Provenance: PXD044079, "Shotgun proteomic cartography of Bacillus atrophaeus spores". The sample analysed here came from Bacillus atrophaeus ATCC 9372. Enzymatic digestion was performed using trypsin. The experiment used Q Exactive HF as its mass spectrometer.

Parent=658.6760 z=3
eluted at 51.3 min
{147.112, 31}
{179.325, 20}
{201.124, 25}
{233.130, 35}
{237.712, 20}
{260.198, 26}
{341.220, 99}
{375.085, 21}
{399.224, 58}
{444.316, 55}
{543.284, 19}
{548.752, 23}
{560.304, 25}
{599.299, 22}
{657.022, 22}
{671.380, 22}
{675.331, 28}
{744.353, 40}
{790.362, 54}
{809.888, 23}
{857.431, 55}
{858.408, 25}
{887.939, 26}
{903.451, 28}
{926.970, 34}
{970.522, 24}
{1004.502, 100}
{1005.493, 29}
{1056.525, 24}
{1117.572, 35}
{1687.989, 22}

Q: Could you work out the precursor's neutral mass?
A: Computed: 1973.006 Da. Method: (m/z − 1.00728) × 3.

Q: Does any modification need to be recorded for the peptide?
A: No, nothing to report.

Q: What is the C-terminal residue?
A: That is lysine (K).

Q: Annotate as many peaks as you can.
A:
y1: 147.112
y4: 560.304
y5: 675.331
y6: 790.362
y7: 903.451
y8: 1004.502
y9: 1117.572
y15^2+: 887.939
b7: 744.353
b8: 857.431
b9: 970.522
y4-NH3: 543.284

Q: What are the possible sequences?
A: KAAENETLLTLDDQERK, probability 0.99

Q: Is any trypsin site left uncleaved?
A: Number missed: 2, directly after K1 and R16.

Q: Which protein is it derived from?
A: Phenylalanine--tRNA ligase beta subunit (pheT, A0ABM5LZQ7), residues 289 to 305.

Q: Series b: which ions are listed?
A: b7, b8 and b9.